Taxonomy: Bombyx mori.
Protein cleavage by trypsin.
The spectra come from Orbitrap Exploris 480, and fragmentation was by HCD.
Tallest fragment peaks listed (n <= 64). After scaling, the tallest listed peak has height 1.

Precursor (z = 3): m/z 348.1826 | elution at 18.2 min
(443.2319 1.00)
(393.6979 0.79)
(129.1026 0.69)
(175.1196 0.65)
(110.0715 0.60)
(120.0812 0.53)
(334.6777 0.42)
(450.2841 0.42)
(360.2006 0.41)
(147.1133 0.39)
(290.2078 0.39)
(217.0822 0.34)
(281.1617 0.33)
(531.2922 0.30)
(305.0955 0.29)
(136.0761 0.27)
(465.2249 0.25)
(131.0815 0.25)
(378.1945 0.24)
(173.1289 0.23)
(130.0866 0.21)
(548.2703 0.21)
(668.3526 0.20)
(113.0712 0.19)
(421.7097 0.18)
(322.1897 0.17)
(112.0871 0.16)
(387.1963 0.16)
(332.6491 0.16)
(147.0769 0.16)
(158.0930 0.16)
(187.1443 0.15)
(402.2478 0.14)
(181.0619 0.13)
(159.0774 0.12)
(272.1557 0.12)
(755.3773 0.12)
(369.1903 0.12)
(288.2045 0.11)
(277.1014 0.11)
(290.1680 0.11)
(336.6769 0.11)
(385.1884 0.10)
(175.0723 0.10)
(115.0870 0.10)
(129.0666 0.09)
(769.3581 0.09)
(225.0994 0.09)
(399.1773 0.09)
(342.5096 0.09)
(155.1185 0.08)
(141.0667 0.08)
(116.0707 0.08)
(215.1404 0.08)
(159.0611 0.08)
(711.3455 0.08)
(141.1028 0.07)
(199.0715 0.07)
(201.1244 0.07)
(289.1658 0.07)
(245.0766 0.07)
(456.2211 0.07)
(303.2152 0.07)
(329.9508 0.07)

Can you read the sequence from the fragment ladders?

Since the precursor at m/z 348.1826 has charge 3+, its neutral mass is 1041.526 Da.

Series: y; read from: C-terminus; start: water plus a proton (19.018):
y1 175.1196: +156.1018 = R
y3 402.2478: +227.1282 = maybe A + R, or L/I + N, or Q + V; order not shown
y4 531.2922: +129.0444 = E
y5 668.3526: +137.0604 = H
y6 755.3773: +87.0247 = S
From the end of the y ladder to the whole peptide (MH+): 287.16 = maybe M + R; order not shown

The b ions, taken from the N-terminus, build up from a proton (1.007):
b2 201.1244: +200.1171 = maybe L/I + S, or T + V; order not shown
b(n) 769.3581: +568.2337 = an unread stretch
Gap between the last b ion and the whole peptide (MH+, less water): 255.16 = maybe R + V; order not shown

b 201.1244 plus y 755.3773 differs from the neutral mass plus two protons by 87.04 = S
b 769.3581 plus y 402.2478 differs from the neutral mass plus two protons by 128.07 = Q
b 769.3581 plus y 175.1196 differs from the neutral mass plus two protons by 99.06 = V

From these steps alone: {200.1171}SSHEQVR.

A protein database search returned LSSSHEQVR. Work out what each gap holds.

200.1171 Da is LS, whose residues add up to 200.116.
Calculated mass 1041.520 Da; observed 1041.526 Da.

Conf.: 99%
Explained peaks:
ion	m/z
imm. H	110.0715
imm. R-NH3	112.0871
y1-NH3	158.0930
a2	173.1289
y1	175.1196
b2	201.1244
y5^2+	334.6777
prec-NH3^3+	342.5096
y6-H2O^2+	369.1903
y6^2+	378.1945
y3	402.2478
y7^2+	421.7097
y8-H2O^2+	456.2211
y8^2+	465.2249
y4	531.2922
y5	668.3526
y6	755.3773
b7	769.3581